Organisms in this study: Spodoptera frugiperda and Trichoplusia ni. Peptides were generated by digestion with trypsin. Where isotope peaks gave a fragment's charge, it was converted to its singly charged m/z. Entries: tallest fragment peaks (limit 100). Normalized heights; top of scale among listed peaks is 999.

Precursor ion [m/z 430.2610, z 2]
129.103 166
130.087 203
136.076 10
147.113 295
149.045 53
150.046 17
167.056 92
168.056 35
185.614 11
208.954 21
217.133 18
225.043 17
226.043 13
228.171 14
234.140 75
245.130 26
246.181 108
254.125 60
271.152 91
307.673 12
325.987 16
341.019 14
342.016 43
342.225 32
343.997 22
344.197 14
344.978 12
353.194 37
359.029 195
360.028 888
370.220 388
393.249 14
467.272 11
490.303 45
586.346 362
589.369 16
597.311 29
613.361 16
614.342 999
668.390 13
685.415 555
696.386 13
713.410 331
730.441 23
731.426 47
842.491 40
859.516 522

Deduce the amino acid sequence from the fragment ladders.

Precursor m/z = 430.2610, charge = 2+, neutral mass = 858.507 Da.

y series, read from the C-terminus, starting from water plus a proton (19.018):
y1 147.113: +128.095 = K
y2 246.181: +99.068 = V
y3 393.249: +147.068 = F
y4 490.303: +97.054 = P
y5 589.369: +99.066 = V
Last y -> MH+ (whole peptide): 270.15 = a gap that fits N + R (order open)

Take a proton (1.007) as the start and read the b series from the N-terminus:
b2 271.152: +270.145 = a gap that fits N + R (order open)
b3 370.220: +99.068 = V
b4 467.272: +97.052 = P
b5 614.342: +147.070 = F
b6 713.410: +99.068 = V
MH+ minus water minus the last b ion: 128.09 = K

What the steps support is [gap 270.145]VPFVK; they leave the rest open.

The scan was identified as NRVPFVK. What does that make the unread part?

- NR: calculated 270.144, observed 270.145
Whole peptide: calculated 858.508 Da, measured 858.507.

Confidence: high, 99%
Annotated peaks: 129.103 is y1-H2O, 130.087 is y1-NH3, 147.113 is y1, 217.133 is internal PF-CO, 228.171 is y2-H2O, 234.140 is b4^2, 245.130 is internal PF, 246.181 is y2, 254.125 is b2-NH3, 271.152 is b2, 307.673 is b5^2, 342.225 is a3, 344.197 is internal VPF, 353.194 is b3-NH3, 370.220 is b3, 393.249 is y3, 467.272 is b4, 490.303 is y4, 586.346 is a5, 589.369 is y5, 597.311 is b5-NH3, 614.342 is b5, 685.415 is a6, 696.386 is b6-NH3, 713.410 is b6, 859.516 is parent